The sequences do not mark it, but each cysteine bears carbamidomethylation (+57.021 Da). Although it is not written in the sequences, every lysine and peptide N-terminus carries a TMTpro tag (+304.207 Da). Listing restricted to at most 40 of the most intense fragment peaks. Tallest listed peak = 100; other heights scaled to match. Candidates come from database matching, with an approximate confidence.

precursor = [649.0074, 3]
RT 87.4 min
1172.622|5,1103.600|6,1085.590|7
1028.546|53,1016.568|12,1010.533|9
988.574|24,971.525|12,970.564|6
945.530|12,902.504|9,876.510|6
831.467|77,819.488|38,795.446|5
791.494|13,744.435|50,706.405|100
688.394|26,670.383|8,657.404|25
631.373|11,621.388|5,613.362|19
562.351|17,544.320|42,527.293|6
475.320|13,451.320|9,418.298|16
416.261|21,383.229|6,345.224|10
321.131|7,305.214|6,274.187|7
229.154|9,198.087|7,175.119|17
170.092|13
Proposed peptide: LGSSGLGS[Phospho]ASSIQAAVR
How sure: near certain, 99%
Modifications: phosphorylation on S8
Molecular formula: C72[13C]7H139N22[15N]2O30P
Calculated mass: 1944.0002 Da
Precursor error: +0.1 ppm
Matched intensity: 81%
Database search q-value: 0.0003
From protein: E3 ubiquitin-protein ligase HUWE1 (Huwe1, Q7TMY8)
Order taken from the database: S4-G5
Fragment assignments: 175.119 y1, 274.187 y2, 345.224 y3, 416.261 y4, 544.320 y5, 657.404 y6, 744.435 y7, 831.467 y8, 902.504 y9, 418.298 b1, 475.320 b2, 562.351 b3, 706.405 b5, 819.488 b6, 876.510 b7, 527.293 y5-NH3, 971.525 y10-H3PO4, 1028.546 y11-H3PO4, 631.373 b4-H2O, 688.394 b5-H2O, 945.530 b8-H3PO4, 1016.568 b9-H3PO4, 1103.600 b10-H3PO4, 791.494 a6, 305.214 tag ion

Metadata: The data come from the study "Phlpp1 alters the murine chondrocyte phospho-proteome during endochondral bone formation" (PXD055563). This sample is of Mus musculus origin. Sample details: material: chondrocytes; extract: phosphopeptide enriched (Fe-NTA); fraction: 02. Digest: trypsin. Instrument of acquisition: Orbitrap Fusion Lumos.